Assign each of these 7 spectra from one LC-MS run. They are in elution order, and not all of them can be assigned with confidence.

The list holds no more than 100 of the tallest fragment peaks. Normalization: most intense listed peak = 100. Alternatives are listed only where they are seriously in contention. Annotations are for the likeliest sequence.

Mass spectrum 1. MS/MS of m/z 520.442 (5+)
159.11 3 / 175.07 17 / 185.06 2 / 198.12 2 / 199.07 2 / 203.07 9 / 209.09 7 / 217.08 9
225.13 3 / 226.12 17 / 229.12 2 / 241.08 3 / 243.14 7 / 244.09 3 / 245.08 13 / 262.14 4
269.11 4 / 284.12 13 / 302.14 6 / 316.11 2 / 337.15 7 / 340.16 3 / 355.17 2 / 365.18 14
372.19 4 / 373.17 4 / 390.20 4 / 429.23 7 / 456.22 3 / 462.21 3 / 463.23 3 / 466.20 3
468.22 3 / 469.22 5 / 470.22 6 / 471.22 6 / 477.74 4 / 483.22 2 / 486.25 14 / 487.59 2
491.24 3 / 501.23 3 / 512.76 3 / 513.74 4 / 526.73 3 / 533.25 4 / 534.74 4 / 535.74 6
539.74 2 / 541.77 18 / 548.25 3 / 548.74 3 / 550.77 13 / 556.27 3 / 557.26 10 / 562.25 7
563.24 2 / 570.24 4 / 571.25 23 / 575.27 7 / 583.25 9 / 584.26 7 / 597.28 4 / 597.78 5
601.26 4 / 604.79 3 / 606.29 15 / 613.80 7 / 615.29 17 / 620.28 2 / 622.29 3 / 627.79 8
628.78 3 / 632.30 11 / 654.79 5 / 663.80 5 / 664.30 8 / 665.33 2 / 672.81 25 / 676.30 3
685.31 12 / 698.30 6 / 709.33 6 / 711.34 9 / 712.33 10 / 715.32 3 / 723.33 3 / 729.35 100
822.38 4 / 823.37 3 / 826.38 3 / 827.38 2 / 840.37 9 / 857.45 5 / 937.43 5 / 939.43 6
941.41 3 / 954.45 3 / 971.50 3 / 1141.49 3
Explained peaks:
m/z 262.14: y2
m/z 390.20: y3
m/z 575.27: y5
m/z 632.30: y6
m/z 729.35: y7
m/z 365.18: y7++
m/z 857.45: y8
m/z 429.23: y8++
m/z 971.50: y9
m/z 486.25: y9++
m/z 550.77: y10++
m/z 615.29: y11++
m/z 672.81: y12++
m/z 203.07: b2
m/z 302.14: b3
m/z 698.30: b6
m/z 826.38: b7
m/z 941.41: b8
m/z 535.74: b9++
m/z 1141.49: b10
m/z 571.25: b10++
m/z 627.79: b11++
m/z 685.31: b12++
m/z 372.19: y3-H2O
m/z 373.17: y3-NH3
m/z 501.23: y4-NH3
m/z 711.34: y7-H2O
m/z 712.33: y7-NH3
m/z 477.74: y9-NH3++
m/z 541.77: y10-H2O++
m/z 606.29: y11-H2O++
m/z 663.80: y12-H2O++
m/z 664.30: y12-NH3++
m/z 185.06: b2-H2O
m/z 284.12: b3-H2O
m/z 462.21: b8-H2O++
m/z 526.73: b9-H2O++
m/z 562.25: b10-H2O++
m/z 676.30: b12-H2O++
m/z 175.07: a2
m/z 217.08: internal-DE-CO
m/z 229.12: internal-LD
m/z 243.14: internal-NK
m/z 244.09: internal-EN
m/z 245.08: internal-DE
m/z 269.11: internal-MH
m/z 316.11: internal-DEA
m/z 340.16: internal-PGGQ
m/z 468.22: internal-PGGQQ
m/z 583.25: internal-PGGQQD
Top hit: DSVMHQKDEALDEENKPGGQQDK, 0.99

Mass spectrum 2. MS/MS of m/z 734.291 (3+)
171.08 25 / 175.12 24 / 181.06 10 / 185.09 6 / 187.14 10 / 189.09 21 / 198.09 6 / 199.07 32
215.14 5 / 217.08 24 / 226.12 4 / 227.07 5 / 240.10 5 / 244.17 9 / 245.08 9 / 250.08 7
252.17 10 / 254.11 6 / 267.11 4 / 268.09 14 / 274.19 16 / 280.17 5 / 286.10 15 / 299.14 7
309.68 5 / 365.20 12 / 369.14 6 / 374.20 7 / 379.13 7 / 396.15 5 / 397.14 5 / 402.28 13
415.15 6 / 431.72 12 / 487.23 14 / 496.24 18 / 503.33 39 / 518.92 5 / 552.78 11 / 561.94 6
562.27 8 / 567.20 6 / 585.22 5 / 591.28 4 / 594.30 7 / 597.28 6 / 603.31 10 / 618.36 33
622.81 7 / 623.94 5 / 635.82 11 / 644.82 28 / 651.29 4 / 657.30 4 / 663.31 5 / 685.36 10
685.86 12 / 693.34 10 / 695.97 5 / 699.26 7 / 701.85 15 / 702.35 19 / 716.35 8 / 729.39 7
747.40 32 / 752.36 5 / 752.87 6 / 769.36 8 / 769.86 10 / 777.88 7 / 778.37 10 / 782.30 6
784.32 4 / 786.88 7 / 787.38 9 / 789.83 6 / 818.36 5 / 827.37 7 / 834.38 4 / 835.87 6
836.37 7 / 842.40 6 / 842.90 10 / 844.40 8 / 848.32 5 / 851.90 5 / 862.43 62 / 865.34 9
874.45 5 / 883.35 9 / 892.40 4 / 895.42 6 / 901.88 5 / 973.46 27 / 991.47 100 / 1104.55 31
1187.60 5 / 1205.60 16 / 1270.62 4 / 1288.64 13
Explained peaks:
m/z 175.12: y1
m/z 274.19: y2
m/z 402.28: y3
m/z 503.33: y4
m/z 252.17: y4++
m/z 618.36: y5
m/z 309.68: y5++
m/z 747.40: y6
m/z 374.20: y6++
m/z 862.43: y7
m/z 431.72: y7++
m/z 991.47: y8
m/z 496.24: y8++
m/z 1104.55: y9
m/z 552.78: y9++
m/z 1205.60: y10
m/z 603.31: y10++
m/z 217.08: b2
m/z 729.39: y6-H2O
m/z 365.20: y6-H2O++
m/z 973.46: y8-H2O
m/z 487.23: y8-H2O++
m/z 1187.60: y10-H2O
m/z 594.30: y10-H2O++
m/z 1288.64: y11-H3PO4
m/z 644.82: y11-H3PO4++
m/z 701.85: y12-H3PO4++
m/z 835.87: y14-H3PO4++
m/z 199.07: b2-H2O
m/z 286.10: b3-H2O
m/z 415.15: b4-H2O
m/z 189.09: a2
m/z 187.14: internal-TI-CO
m/z 215.14: internal-TI
m/z 227.07: internal-ED-H2O
m/z 245.08: internal-ED
m/z 396.15: internal-T[Phospho]TI
m/z 702.35: y12-H3PO4++ iso1
m/z 836.37: y14-H3PO4++ iso1
Top hit: ESSES[Phospho]TNT[Phospho]TIEDEDTKVR, 0.65 / ESSES[Phospho]TNTT[Phospho]IEDEDTKVR, 0.15 / ESSEST[Phospho]NT[Phospho]TIEDEDTKVR, 0.10 / ESS[Phospho]ESTNT[Phospho]TIEDEDTKVR, 0.05

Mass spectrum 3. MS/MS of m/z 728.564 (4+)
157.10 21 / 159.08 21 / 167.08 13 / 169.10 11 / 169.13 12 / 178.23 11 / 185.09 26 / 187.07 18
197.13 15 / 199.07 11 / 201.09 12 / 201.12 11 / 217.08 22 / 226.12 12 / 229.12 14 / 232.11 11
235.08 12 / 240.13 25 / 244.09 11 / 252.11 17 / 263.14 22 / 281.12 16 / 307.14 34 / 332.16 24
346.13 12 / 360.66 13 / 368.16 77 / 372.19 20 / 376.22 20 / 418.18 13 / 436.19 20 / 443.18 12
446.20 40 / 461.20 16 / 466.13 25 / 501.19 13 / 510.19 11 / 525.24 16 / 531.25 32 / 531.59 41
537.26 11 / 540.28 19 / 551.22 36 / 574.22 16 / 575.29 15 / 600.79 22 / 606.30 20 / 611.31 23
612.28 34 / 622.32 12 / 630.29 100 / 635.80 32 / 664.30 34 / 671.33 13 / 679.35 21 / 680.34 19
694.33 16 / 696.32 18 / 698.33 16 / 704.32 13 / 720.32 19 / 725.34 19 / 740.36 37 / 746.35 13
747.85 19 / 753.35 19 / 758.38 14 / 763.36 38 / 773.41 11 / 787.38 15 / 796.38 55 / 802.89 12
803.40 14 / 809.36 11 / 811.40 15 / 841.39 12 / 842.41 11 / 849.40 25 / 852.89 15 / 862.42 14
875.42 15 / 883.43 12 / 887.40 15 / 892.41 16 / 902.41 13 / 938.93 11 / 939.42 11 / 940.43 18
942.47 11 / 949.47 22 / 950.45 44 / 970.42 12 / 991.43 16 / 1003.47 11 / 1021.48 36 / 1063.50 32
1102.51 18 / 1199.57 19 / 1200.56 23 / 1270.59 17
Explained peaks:
m/z 307.14: y2
m/z 436.19: y3
m/z 551.22: y4
m/z 664.30: y5
m/z 763.36: y6
m/z 862.42: y7
m/z 949.47: y8
m/z 1063.50: y9
m/z 1200.56: y10
m/z 600.79: y10++
m/z 753.35: y13++
m/z 802.89: y14++
m/z 252.11: b2
m/z 537.26: b4
m/z 510.19: b8++
m/z 574.22: b9++
m/z 418.18: y3-H2O
m/z 746.35: y6-NH3
m/z 235.08: b2-NH3
m/z 720.32: b6-H3PO4
m/z 360.66: b6-H3PO4++
m/z 461.20: b8-H3PO4++
m/z 501.19: b8-H2O++
m/z 525.24: b9-H3PO4++
m/z 803.40: y14++ iso1
Top hit: NHRES[Phospho]NSNQC[Carbamidomethyl]VYAAHNSVVIDEC[Carbamidomethyl]K, 0.95 / NHRESNS[Phospho]NQC[Carbamidomethyl]VYAAHNSVVIDEC[Carbamidomethyl]K, 0.05

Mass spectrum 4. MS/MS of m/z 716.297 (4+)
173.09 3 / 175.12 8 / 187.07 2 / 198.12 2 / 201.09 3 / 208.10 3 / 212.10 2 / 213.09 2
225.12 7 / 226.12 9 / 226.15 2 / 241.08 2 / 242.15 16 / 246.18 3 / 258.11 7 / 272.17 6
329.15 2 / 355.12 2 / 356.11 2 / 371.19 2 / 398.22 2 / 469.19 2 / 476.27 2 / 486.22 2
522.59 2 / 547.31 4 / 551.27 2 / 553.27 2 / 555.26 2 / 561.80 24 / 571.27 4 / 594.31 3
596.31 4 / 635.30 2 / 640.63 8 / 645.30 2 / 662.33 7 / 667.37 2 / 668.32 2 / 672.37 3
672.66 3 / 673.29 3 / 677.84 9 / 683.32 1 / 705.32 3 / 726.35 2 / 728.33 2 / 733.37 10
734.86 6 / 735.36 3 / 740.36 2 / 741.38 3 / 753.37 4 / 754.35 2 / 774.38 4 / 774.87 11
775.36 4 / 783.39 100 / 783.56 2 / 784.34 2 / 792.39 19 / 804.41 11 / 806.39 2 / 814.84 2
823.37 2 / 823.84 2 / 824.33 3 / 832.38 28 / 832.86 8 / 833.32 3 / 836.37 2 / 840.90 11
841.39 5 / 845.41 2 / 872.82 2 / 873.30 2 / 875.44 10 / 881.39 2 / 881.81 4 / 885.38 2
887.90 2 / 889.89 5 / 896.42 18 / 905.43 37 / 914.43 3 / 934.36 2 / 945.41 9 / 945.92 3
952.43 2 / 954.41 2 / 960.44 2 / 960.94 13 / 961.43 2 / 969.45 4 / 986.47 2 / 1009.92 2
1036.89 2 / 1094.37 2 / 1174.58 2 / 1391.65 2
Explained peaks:
m/z 246.18: y2
m/z 476.27: y4
m/z 547.31: y5
m/z 662.33: y6
m/z 733.37: y7
m/z 804.41: y8
m/z 875.44: y9
m/z 201.09: b2
m/z 258.11: b3
m/z 329.15: b4
m/z 881.81: b16++
m/z 645.30: y6-NH3
m/z 986.47: y10-NH3
m/z 945.92: y18-H3PO4++
m/z 1094.37: b11-H2O
m/z 873.30: b16-NH3++
m/z 173.09: a2
Top hit: AEGAGTEEEGT[Phospho]PKES[Phospho]EPQAAADATEVK, 0.70 / AEGAGT[Phospho]EEEGT[Phospho]PKESEPQAAADATEVK, 0.15 / AEGAGT[Phospho]EEEGTPKES[Phospho]EPQAAADATEVK, 0.05

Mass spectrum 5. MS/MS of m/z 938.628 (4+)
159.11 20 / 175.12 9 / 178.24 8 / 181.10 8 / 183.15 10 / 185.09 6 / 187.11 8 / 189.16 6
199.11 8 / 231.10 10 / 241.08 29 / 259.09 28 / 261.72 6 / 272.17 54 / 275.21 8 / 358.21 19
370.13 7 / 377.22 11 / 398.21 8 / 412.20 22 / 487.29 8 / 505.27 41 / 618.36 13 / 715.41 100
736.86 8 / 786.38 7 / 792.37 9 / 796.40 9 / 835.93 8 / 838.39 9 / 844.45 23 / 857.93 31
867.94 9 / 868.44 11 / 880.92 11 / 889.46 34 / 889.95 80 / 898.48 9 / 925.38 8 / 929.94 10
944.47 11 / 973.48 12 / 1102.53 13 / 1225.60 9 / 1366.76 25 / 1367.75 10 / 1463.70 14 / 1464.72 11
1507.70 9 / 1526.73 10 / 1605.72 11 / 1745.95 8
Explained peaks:
m/z 175.12: y1
m/z 377.22: y3
m/z 505.27: y5
m/z 618.36: y6
m/z 715.41: y7
m/z 358.21: y7++
m/z 844.45: y8
m/z 973.48: y9
m/z 1102.53: y10
m/z 187.11: b2
m/z 159.11: a2
Top hit: SVS[Phospho]ETSEDKKDEESDEEEEEEEEEEPLGATTR, 0.30 / SVSETS[Phospho]EDKKDEESDEEEEEEEEEEPLGATTR, 0.20 / SVSETSEDKKDEES[Phospho]DEEEEEEEEEEPLGATTR, 0.15 / SVSET[Phospho]SEDKKDEESDEEEEEEEEEEPLGATTR, 0.15 / other, 0.20

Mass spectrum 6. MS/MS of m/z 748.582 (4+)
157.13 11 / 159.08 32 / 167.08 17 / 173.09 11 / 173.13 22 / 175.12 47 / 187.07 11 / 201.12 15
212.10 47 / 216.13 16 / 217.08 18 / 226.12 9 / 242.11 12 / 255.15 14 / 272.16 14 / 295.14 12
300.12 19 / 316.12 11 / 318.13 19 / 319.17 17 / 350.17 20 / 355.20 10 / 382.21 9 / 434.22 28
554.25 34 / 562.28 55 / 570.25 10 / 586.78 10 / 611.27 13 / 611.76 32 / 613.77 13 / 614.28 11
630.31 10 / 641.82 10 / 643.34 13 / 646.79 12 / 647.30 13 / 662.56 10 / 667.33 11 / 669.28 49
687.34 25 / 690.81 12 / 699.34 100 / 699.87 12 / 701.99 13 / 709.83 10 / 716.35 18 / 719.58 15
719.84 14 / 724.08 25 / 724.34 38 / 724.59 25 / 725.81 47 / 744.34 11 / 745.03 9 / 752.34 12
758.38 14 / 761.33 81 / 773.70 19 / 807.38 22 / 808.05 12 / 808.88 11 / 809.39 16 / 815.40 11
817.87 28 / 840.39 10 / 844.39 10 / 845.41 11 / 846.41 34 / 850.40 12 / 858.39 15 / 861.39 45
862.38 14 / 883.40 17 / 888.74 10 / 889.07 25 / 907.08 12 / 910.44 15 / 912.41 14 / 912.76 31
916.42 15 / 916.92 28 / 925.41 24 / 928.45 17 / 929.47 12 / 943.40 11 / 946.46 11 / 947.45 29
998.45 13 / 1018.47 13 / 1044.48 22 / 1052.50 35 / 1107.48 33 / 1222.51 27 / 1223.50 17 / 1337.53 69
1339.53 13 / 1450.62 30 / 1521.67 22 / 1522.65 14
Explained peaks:
m/z 175.12: y1
m/z 434.22: y3
m/z 562.28: y4
m/z 699.34: y5
m/z 350.17: y5++
m/z 846.41: y6
m/z 947.45: y7
m/z 1107.48: y8
m/z 554.25: y8++
m/z 1222.51: y9
m/z 611.76: y9++
m/z 1337.53: y10
m/z 669.28: y10++
m/z 1450.62: y11
m/z 725.81: y11++
m/z 1521.67: y12
m/z 761.33: y12++
m/z 817.87: y13++
m/z 861.39: y14++
m/z 159.08: b2
m/z 808.88: y13-H2O++
m/z 916.92: y15-NH3++
m/z 1052.50: y18-H3PO4++
m/z 212.10: b3-H2O
m/z 586.78: b12-H3PO4++
m/z 724.08: precursor-H3PO4++++
m/z 173.09: internal-TA
m/z 173.13: internal-SI-CO
m/z 187.07: internal-AD
m/z 201.12: internal-SI
m/z 216.13: internal-SK
m/z 272.16: internal-SIA
m/z 300.12: internal-ETS-H2O
m/z 316.12: internal-ADE
m/z 318.13: internal-ETS
m/z 724.34: precursor-H3PO4++++ iso1
m/z 724.59: precursor-H3PO4++++ iso2
m/z 809.39: y13-H2O++ iso1
Top hit: GTADETSKS[Phospho]GKQSIAIDDC[Carbamidomethyl]TFHQC[Carbamidomethyl]VR, 0.70 / GTADETS[Phospho]KSGKQSIAIDDC[Carbamidomethyl]TFHQC[Carbamidomethyl]VR, 0.15 / GTADET[Phospho]SKSGKQSIAIDDC[Carbamidomethyl]TFHQC[Carbamidomethyl]VR, 0.10

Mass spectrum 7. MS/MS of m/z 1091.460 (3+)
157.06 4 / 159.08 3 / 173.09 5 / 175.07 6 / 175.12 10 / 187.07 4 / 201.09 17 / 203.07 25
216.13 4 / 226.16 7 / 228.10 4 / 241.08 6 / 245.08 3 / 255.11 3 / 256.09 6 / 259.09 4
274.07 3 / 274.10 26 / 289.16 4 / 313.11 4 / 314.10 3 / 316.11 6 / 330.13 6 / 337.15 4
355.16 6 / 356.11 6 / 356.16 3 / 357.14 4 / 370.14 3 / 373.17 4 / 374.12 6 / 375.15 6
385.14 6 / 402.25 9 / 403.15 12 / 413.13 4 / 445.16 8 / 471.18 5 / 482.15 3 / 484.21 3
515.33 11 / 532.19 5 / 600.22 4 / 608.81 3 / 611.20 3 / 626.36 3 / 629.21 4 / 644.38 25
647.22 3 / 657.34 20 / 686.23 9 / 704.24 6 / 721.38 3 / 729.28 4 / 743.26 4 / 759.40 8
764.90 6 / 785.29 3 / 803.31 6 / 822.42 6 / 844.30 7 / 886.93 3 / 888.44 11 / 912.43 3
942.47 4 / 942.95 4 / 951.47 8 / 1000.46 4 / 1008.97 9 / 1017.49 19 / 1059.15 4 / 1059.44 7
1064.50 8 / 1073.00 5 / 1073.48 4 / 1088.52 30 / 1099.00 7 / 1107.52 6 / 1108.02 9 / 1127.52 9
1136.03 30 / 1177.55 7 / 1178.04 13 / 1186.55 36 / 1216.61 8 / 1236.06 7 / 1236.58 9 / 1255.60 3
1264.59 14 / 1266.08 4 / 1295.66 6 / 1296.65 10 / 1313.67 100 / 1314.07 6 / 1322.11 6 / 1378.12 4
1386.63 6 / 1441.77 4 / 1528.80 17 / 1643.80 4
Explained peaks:
m/z 175.12: y1
m/z 289.16: y2
m/z 402.25: y3
m/z 515.33: y4
m/z 644.38: y5
m/z 759.40: y6
m/z 888.44: y7
m/z 1017.49: y8
m/z 1088.52: y9
m/z 1216.61: y10
m/z 608.81: y10++
m/z 1313.67: y11
m/z 657.34: y11++
m/z 1441.77: y12
m/z 721.38: y12++
m/z 1528.80: y13
m/z 764.90: y13++
m/z 822.42: y14++
m/z 886.93: y15++
m/z 951.47: y16++
m/z 1008.97: y17++
m/z 1073.00: y18++
m/z 203.07: b2
m/z 274.10: b3
m/z 403.15: b4
m/z 532.19: b5
m/z 647.22: b6
m/z 704.24: b7
m/z 803.31: b8
m/z 626.36: y5-H2O
m/z 1000.46: y8-NH3
m/z 1295.66: y11-H2O
m/z 1296.65: y11-NH3
m/z 942.95: y16-NH3++
m/z 1064.50: y18-NH3++
m/z 1107.52: y19-H3PO4++
m/z 1136.03: y20-H3PO4++
m/z 1186.55: y21-H3PO4++
m/z 1264.59: y23-H3PO4++
m/z 1322.11: y24-H3PO4++
m/z 1386.63: y25-H3PO4++
m/z 256.09: b3-H2O
m/z 385.14: b4-H2O
m/z 629.21: b6-H2O
m/z 686.23: b7-H2O
m/z 785.29: b8-H2O
m/z 175.07: a2
m/z 375.15: a4
m/z 159.08: internal-TG
m/z 173.09: internal-AE-CO
m/z 187.07: internal-DA
m/z 201.09: internal-AE
m/z 216.13: internal-SK
m/z 226.16: internal-KP
m/z 241.08: internal-EE-H2O
m/z 245.08: internal-ED
m/z 259.09: internal-EE
m/z 316.11: internal-DAE
m/z 330.13: internal-AEE
m/z 356.11: internal-EED-H2O
m/z 373.17: internal-DGVT
m/z 374.12: internal-EED
m/z 445.16: internal-DAEE
m/z 1108.02: y19-H3PO4++ iso1
Top hit: SDAEEDGVTGS[Phospho]QDEEDSKPKAEEDEILNR, 0.99

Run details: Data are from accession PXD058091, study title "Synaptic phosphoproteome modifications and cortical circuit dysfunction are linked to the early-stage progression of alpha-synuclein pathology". The analysed material came from Mus musculus. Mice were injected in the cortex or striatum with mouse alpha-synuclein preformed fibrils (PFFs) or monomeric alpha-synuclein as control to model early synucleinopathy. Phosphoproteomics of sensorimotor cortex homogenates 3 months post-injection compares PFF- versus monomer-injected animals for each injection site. Sample conditions: strain: C57; material: sensorimotor cortex homogenate; treatment: alpha-synuclein preformed fibrils; time: 3 months post-injection; extract: phosphopeptide enrichment (PolyMAC). Digestion was done with trypsin. Instrument = Orbitrap Fusion Lumos; fragmentation = HCD.